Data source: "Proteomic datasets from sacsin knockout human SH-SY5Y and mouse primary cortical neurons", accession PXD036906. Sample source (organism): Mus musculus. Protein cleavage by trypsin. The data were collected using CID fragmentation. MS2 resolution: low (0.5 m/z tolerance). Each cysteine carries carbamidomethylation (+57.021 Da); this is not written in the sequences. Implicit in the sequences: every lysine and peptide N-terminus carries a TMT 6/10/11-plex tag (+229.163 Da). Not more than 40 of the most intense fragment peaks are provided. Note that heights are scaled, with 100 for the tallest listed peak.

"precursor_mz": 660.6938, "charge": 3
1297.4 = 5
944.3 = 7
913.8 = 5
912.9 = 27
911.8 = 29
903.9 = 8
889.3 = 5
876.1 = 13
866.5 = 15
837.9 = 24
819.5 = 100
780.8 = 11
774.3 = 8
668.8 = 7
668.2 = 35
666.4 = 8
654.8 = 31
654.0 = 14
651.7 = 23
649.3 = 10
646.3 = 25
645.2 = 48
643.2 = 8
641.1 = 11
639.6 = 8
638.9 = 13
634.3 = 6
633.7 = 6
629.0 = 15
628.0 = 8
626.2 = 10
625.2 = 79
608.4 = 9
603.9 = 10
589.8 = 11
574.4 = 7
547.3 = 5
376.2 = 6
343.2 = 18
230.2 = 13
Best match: LPSRPGAQGIEPQNMR, confident
Mods: only the fixed ones
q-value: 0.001
Protein match: Transcriptional repressor p66-beta (Gatad2b, Q8VHR5)
Neutral mass: 1979.060 Da
Residues whose order the peaks leave open: P2-R4, P5-Q8, P12-M15
Assignments:
  343.2 b1
  547.3 b9(2+)
  603.9 b10(2+)
  645.2 y5
  646.3 y5 13C
  649.3 y12(2+)
  654.8 prec-H2O(3+)
  666.4 b4-NH3
  668.2 b11(2+)
  774.3 y6
  780.8 b5 or b13(2+)
  819.5 y15(2+)
  837.9 b14(2+) or b6
  903.9 b15(2+)
  944.3 y8